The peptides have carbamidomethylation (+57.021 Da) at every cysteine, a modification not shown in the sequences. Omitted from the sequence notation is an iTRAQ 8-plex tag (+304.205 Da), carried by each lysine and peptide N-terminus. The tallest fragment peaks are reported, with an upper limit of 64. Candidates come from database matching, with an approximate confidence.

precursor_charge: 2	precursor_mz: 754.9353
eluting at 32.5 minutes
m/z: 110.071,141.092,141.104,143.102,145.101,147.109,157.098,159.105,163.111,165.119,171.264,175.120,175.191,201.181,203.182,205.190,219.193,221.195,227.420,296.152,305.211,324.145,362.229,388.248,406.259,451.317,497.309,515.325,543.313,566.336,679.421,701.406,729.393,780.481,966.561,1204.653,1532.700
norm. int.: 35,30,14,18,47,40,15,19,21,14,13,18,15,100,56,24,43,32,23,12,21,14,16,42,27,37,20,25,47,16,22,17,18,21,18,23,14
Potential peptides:
  THWTLDK (0.99)
Modified residues: only the fixed ones
Formula: C55[13C]14H109N17[15N]2O18
Monoisotopic mass: 1507.8608 Da
Explained intensity: 31%
Bond coverage: 6 of 6
Observed mass: 1507.856 Da
Residues whose order the peaks leave open: none
Matched peaks:
110.071: immonium H
305.211: tag ion
406.259: b1
451.317: y1
515.325: a2
543.313: b2
566.336: y2
679.421: y3
701.406: a3
729.393: b3
780.481: y4
966.561: y5

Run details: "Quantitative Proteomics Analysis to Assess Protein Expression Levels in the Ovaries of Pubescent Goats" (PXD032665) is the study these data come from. Sampled organism(s): Capra hircus. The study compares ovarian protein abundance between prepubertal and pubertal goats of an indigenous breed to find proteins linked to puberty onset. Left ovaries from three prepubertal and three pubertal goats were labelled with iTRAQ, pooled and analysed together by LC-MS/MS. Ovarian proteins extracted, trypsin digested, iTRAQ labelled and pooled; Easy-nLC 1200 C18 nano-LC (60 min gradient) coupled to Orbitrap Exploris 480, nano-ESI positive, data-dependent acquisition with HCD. Digestion was done with trypsin.